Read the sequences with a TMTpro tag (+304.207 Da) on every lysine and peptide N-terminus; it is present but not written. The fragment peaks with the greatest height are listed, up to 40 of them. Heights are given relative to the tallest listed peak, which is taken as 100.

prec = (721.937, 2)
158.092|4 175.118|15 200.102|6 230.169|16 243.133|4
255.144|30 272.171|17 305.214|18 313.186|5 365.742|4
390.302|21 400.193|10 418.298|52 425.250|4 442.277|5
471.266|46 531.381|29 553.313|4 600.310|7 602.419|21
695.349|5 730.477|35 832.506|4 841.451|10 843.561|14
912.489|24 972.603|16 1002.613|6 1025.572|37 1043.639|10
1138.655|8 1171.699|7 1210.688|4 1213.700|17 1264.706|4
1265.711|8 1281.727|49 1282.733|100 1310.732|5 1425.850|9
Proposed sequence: LLAQIEAQPR (almost certain, 99%)
Modifications: only the fixed ones; Formula: C58[13C]7H112N16[15N]2O18; Calculated monoisotopic mass: 1441.8578 Da; Intensity explained: 62%; Bond coverage: 9 of 9; Protein: Cullin-associated NEDD8-dissociated protein 2 (Cand2, Q6ZQ73); Taxon: Mus musculus; Observed mass: 1441.859 Da; Termini: one end was not made by the enzyme
Ions assigned:
y1	175.12
y2	272.17
y4	471.27
y5	600.31
y7	841.45
y8	912.49
y9	1025.57
b1	418.30
b2	531.38
b3	602.42
b4	730.48
b5	843.56
b6	972.60
b7	1043.64
b8	1171.70
y1-NH3	158.09
y2-NH3	255.14
a1	390.30
int(AQ)	200.10
int(IE)	243.13
int(LAQ)	313.19
tag ion	305.21

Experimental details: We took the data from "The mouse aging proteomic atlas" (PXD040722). organism=Mus musculus. The sample: strain: C57BL/6J; genotype: wild type; mixed in run: ages 6, 15, 24 and 30 months. Proteins were proteolysed with trypsin. Spectra from Orbitrap Fusion Lumos.